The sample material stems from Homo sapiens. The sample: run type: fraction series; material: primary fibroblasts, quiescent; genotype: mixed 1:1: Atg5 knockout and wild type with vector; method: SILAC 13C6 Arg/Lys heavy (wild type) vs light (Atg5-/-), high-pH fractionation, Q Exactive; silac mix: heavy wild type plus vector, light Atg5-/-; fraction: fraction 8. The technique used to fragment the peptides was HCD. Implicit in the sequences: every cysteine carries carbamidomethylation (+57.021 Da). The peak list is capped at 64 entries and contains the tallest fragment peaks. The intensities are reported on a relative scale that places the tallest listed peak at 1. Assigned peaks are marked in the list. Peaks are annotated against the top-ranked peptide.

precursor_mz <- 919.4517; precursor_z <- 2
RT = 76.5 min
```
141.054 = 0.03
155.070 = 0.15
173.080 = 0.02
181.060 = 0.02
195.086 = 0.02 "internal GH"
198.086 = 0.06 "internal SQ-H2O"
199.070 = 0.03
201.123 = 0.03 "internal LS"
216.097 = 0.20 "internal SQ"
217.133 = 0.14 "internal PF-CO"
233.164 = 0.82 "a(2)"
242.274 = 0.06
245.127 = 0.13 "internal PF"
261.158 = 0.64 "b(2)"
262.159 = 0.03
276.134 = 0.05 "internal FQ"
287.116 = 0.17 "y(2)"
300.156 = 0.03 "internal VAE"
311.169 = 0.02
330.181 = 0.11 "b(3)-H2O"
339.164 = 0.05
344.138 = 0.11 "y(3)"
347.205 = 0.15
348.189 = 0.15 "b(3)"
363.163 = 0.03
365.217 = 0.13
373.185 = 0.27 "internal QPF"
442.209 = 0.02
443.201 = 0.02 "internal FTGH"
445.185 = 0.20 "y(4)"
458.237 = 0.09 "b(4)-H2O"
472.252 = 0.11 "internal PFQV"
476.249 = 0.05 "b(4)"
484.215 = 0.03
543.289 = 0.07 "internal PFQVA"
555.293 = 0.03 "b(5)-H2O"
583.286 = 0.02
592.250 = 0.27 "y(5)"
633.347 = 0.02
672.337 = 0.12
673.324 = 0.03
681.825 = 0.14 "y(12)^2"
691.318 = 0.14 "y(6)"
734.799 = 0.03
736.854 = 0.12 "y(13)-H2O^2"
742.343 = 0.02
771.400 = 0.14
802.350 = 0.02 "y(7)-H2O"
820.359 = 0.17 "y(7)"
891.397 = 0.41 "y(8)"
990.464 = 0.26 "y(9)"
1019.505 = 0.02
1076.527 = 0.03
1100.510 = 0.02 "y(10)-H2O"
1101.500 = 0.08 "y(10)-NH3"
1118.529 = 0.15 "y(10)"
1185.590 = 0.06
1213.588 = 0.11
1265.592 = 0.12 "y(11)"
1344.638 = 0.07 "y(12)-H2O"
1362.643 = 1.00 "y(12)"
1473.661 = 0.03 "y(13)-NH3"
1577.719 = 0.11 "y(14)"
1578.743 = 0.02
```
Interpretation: FLSQPFQVAEVFTGHM, probability 99%
Molecular formula: C86H124N20O23S
Calculated monoisotopic mass: 1836.8869 Da
Bond coverage: 13 of 15
Precursor neutral mass: 1836.889 Da